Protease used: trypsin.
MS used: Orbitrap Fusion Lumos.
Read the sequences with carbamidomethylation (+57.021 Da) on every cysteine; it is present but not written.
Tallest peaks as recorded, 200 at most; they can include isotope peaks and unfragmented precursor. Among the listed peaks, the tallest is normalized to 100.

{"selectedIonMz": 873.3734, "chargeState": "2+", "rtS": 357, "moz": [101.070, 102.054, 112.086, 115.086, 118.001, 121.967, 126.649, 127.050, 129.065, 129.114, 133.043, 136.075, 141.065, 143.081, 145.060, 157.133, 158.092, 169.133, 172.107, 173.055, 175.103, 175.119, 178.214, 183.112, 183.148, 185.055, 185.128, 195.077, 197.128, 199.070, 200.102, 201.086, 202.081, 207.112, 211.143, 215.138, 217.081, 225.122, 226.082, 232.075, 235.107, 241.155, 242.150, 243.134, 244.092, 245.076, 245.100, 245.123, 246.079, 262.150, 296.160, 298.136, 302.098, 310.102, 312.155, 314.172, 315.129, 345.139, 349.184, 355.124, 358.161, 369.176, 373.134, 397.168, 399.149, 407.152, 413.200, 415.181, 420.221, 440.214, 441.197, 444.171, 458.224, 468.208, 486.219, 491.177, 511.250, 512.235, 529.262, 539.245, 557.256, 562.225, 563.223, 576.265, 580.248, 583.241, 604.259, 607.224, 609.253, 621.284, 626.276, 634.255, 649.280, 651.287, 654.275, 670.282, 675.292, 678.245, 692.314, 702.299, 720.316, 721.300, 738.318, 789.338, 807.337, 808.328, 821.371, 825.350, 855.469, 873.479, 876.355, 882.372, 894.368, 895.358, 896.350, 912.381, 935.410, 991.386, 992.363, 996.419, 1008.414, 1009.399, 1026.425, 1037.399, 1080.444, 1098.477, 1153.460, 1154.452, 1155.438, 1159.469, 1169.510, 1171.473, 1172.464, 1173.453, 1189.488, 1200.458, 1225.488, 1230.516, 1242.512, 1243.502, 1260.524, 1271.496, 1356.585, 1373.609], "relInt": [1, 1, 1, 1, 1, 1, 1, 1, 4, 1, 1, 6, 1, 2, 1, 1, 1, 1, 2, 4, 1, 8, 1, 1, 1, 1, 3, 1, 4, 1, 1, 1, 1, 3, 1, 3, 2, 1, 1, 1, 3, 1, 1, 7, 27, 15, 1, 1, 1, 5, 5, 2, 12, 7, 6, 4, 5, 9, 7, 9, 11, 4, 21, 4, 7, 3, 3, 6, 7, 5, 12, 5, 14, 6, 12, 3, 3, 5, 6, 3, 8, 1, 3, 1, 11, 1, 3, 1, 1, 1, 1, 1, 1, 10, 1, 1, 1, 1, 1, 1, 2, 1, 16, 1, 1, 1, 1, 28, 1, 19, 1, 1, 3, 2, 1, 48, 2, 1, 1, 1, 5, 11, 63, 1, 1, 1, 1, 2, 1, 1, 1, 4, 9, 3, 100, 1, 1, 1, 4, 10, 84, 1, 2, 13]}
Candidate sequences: {"AGDELAYNSSSACASSR": 0.99}
Formula: C68H108N22O30S; Calculated mass: 1744.7322 Da; Error: +0.0 ppm; Explained intensity: 81%; Backbone bonds with an ion: 15 of 16
Peak labels:
- 101.070: a2
- 102.054: E immonium
- 112.086: R-NH3 immonium
- 129.065: b2
- 129.114: R immonium
- 133.043: C(cam) immonium
- 136.075: Y immonium
- 145.060: GD-CO internal
- 157.133: LA-CO internal
- 158.092: y1-NH3
- 173.055: GD internal
- 175.119: y1
- 185.128: LA internal
- 202.081: NS internal
- 207.112: AY-CO internal
- 215.138: EL-CO internal
- 217.081: DE-CO internal
- 225.122: EL-H2O internal
- 226.082: b3-H2O
- 232.075: AC internal
- 235.107: AY internal
- 243.134: EL internal
- 244.092: b3
- 245.076: DE internal
- 245.123: y2-NH3
- 246.079: DE internal isotope
- 262.150: y2
- 296.160: ELA-H2O internal
- 302.098: GDE internal
- 314.172: ELA internal
- 345.139: a4
- 349.184: y3
- 355.124: b4-H2O
- 358.161: DEL internal
- 373.134: b4
- 415.181: GDEL internal
- 420.221: y4
- 458.224: a5
- 468.208: b5-H2O
- 486.219: b5
- 529.262: a6
- 539.245: b6-H2O
- 557.256: b6
- 563.223: y5-NH3
- 580.248: y5
- 634.255: y6-NH3
- 651.287: y6
- 720.316: b7
- 738.318: y7
- 807.337: y8-H2O
- 808.328: y8-NH3
- 825.350: y8
- 894.368: y9-H2O
- 895.358: y9-NH3
- 912.381: y9
- 1009.399: y10-NH3
- 1026.425: y10
- 1171.473: y11-H2O
- 1172.464: y11-NH3
- 1189.488: y11
- 1242.512: y12-H2O
- 1243.502: y12-NH3
- 1260.524: y12
- 1356.585: y13-NH3
- 1373.609: y13